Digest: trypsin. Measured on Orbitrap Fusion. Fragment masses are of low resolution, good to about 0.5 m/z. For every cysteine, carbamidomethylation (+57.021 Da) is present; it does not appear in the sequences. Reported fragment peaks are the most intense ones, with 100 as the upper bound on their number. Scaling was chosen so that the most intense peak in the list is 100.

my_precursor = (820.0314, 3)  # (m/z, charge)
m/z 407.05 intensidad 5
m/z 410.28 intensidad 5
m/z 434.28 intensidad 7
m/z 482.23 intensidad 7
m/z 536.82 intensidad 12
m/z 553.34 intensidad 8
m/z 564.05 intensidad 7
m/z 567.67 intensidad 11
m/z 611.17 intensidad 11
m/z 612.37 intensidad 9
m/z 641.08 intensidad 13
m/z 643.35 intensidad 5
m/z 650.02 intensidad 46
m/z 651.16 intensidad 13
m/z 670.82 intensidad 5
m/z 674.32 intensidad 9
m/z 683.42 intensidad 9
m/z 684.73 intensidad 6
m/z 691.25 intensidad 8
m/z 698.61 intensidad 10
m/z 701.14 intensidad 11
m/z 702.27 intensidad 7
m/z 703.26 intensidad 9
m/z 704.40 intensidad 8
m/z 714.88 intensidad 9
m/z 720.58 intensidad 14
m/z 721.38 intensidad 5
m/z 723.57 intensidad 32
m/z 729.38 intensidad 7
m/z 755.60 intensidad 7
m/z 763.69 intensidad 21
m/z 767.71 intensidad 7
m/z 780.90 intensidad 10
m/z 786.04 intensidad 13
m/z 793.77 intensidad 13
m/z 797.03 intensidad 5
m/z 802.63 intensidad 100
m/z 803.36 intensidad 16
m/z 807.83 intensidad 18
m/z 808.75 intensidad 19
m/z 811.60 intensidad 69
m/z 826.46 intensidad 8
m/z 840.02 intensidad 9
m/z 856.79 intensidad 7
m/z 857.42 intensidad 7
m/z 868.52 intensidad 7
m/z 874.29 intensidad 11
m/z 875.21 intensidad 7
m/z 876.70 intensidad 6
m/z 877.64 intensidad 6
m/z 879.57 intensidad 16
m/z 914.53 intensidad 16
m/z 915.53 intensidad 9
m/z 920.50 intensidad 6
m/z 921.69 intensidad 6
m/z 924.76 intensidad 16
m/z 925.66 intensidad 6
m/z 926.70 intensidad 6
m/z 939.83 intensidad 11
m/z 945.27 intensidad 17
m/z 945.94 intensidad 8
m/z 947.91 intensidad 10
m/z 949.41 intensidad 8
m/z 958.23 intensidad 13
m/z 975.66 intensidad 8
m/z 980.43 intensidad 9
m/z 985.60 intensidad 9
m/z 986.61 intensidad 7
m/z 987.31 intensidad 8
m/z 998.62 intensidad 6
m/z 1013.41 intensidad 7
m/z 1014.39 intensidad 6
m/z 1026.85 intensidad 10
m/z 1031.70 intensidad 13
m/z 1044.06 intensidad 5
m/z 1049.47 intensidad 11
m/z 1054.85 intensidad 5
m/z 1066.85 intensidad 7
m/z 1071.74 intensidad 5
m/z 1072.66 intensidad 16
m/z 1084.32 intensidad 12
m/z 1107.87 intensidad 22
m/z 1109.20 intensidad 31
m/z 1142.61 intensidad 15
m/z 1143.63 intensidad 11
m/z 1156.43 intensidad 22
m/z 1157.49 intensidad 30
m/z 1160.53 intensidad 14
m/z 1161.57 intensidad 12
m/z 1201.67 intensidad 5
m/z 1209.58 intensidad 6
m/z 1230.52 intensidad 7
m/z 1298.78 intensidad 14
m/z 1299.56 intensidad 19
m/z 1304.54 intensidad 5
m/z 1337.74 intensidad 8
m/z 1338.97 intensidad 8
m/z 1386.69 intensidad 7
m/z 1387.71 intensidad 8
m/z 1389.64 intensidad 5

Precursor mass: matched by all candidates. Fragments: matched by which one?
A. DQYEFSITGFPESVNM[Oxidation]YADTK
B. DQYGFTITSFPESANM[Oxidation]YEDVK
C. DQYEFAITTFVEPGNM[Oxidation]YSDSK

Option: B; peptide: DQYGFTITSFPESANM[Oxidation]YEDVK.

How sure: 0.99
Assignments:
- y9^2, 536.82
- y11^2, 650.02
- y12^2, 723.57
- y15^2, 874.29
- y7, 914.53
- y7 13C, 915.53
- y16^2, 924.76
- y8, 985.60
- y8 13C, 986.61
- y18^2, 1026.85
- b18^2, 1049.47
- y9, 1072.66
- b10-H2O, 1142.61
- b10-H2O 13C, 1143.63
- b10, 1160.53
- b10 13C, 1161.57
- y10, 1201.67
- y11, 1298.78
- b12, 1386.69